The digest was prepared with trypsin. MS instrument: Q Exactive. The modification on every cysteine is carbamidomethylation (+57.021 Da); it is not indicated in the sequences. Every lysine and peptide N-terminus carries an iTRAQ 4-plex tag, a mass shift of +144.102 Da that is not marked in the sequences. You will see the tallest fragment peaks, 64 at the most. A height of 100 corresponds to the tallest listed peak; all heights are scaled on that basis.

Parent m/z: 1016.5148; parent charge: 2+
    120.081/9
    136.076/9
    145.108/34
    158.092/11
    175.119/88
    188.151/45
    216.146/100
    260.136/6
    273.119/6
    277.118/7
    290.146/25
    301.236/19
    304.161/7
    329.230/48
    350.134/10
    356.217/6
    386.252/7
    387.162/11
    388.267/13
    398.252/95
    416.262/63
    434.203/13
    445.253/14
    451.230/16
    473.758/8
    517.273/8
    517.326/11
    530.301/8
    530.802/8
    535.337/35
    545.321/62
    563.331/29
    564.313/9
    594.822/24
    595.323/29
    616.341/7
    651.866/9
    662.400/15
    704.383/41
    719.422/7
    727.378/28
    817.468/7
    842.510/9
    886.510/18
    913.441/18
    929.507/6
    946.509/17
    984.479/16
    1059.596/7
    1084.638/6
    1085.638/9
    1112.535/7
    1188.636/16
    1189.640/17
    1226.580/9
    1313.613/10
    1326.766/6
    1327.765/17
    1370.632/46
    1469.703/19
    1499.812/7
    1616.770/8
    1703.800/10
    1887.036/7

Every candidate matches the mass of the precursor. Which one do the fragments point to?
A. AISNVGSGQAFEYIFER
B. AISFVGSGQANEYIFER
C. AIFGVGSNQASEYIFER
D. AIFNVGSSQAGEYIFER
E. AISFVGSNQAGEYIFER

Candidate E.

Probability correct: 99%
Peak identities: 175.119 [y1] | 304.161 [y2] | 451.230 [y3] | 564.313 [y4] | 727.378 [y5] | 913.441 [y7] | 984.479 [y8] | 1112.535 [y9] | 1226.580 [y10] | 1313.613 [y11] | 1370.632 [y12] | 1469.703 [y13] | 1616.770 [y14] | 1703.800 [y15] | 216.146 [b1] | 329.230 [b2] | 416.262 [b3] | 563.331 [b4] | 662.400 [b5] | 719.422 [b6] | 158.092 [y1-NH3] | 434.203 [y3-NH3] | 398.252 [b3-H2O] | 545.321 [b4-H2O] | 188.151 [a1] | 301.236 [a2] | 388.267 [a3] | 535.337 [a4] | 277.118 [int FE] | 350.134 [int GEY] | 387.162 [int GSNQ] | 120.081 [imm(F)] | 136.076 [imm(Y)] | 145.108 [intact tag]